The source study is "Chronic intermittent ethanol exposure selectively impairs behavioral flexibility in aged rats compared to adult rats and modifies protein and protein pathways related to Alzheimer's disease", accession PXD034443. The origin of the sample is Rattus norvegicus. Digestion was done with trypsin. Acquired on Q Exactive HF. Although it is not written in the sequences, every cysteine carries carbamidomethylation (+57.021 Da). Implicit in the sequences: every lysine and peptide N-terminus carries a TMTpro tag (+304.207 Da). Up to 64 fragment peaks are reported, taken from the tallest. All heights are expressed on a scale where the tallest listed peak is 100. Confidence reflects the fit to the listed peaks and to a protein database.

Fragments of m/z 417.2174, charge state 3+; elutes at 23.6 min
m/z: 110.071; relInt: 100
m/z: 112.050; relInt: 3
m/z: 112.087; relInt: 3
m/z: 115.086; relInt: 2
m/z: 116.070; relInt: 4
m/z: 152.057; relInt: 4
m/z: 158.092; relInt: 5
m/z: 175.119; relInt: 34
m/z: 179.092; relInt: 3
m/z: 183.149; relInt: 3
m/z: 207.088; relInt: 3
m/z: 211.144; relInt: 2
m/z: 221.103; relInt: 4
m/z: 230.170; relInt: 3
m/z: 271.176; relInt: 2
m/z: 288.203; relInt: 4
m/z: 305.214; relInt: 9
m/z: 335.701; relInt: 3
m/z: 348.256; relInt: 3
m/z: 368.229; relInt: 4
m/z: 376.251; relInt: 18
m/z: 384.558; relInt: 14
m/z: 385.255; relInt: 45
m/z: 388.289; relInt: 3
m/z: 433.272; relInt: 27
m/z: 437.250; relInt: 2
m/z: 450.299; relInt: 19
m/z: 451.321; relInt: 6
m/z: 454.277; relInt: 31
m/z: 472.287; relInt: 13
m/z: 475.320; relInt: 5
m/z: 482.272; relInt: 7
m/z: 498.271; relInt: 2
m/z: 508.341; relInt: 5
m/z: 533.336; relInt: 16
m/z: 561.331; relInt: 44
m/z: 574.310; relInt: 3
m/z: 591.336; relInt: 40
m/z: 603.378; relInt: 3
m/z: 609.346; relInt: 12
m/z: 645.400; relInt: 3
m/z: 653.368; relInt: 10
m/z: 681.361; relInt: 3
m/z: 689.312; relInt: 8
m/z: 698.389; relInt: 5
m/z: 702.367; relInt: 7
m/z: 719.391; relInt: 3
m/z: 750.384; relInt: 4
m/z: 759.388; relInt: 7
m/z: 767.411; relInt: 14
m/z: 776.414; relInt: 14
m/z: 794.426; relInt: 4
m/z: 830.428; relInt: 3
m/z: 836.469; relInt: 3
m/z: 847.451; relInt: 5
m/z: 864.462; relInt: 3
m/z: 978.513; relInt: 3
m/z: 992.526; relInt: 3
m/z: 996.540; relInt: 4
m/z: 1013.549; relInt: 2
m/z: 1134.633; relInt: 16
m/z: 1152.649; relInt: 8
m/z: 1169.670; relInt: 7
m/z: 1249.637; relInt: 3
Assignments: 175.12 = y1 +R | 288.20 = y2 +L | 385.26 = y3 +P | 689.31 = y5 +HS[+79.9663] | 376.25 = b1 +A | 433.27 = b2 +G | 561.33 = b3 +Q | 698.39 = b4 +H | 158.09 = y1-NH3 | 271.18 = y2-NH3 | 368.23 = y3-NH3 | 454.28 = y4-H3PO4 | 591.34 = y5-H3PO4 | 719.39 = y6-H3PO4 | 776.41 = y7-H3PO4 | 681.36 = b4-NH3 | 767.41 = b5-H3PO4 | 864.46 = b6-H3PO4 | 348.26 = a1 | 533.34 = a3 | 384.56 = p-H3PO4 3+ | 1249.64 = p | 183.15 = PL-CO internal | 211.14 = PL internal | 110.07 = H immonium | 112.09 = R-NH3 immonium | 305.21 = tag ion
Leading candidate: AGQHS[+79.9663]PLR
P(correct): 99%
Chemical formula: C44[13C]7H86N15[15N]2O17P; Calculated monoisotopic mass: 1248.6301 Da; Protein match: SUMO specific peptidase 3 (Senp3, A0A8I6AGU4); Position in protein: 297-304; Taxon: Rattus norvegicus; Precursor neutral mass: 1248.630 Da; Order taken from the database: none